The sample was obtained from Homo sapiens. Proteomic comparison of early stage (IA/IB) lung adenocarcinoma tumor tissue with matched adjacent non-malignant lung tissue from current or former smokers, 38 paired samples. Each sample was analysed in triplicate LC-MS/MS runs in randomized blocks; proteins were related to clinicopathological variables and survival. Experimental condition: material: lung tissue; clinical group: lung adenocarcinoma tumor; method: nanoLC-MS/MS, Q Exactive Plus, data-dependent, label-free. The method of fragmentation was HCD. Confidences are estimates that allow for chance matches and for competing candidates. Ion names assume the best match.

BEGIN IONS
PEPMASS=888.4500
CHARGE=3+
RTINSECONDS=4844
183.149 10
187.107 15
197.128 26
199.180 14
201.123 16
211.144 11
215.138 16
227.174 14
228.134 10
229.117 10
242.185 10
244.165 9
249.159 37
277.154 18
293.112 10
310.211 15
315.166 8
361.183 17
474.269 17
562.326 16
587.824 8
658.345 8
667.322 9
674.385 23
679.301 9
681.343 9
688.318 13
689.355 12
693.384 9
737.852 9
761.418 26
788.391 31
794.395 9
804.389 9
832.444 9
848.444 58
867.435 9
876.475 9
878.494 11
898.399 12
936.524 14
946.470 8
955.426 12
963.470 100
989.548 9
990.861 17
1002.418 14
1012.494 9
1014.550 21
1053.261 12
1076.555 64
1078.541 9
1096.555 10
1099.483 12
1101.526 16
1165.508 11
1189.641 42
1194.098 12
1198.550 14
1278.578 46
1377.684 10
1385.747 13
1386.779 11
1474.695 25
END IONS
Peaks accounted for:
361.183 → y3 +ADR
474.269 → y4 +L
674.385 → y6 +SI
761.418 → y7 +S
848.444 → y8 +S
963.470 → y9 +D
1076.555 → y10 +L
1189.641 → y11 +L
1385.747 → y13 +PV
693.384 → y13^2
1194.098 → y22^2
277.154 → b2 +LY
898.399 → b7
955.426 → b8 +G
1278.578 → b11 +PPE
688.318 → b12^2 +P
1474.695 → b13 +V
737.852 → b13^2
794.395 → b14^2 +L
249.159 → a2
197.128 → int PV
199.180 → int LL-28
201.123 → int SI
227.174 → int LL
229.117 → int LD
310.211 → int PVL
Peptide matches:
1) LYSYSFHGPPEPVLLDSSSILADR	99%
Mods: none
Elemental formula: C122H183N29O38
Calculated mass: 2662.3279 Da
Source protein: Protein transport protein Sec23B (SEC23B, Q15437)
Taxon: Homo sapiens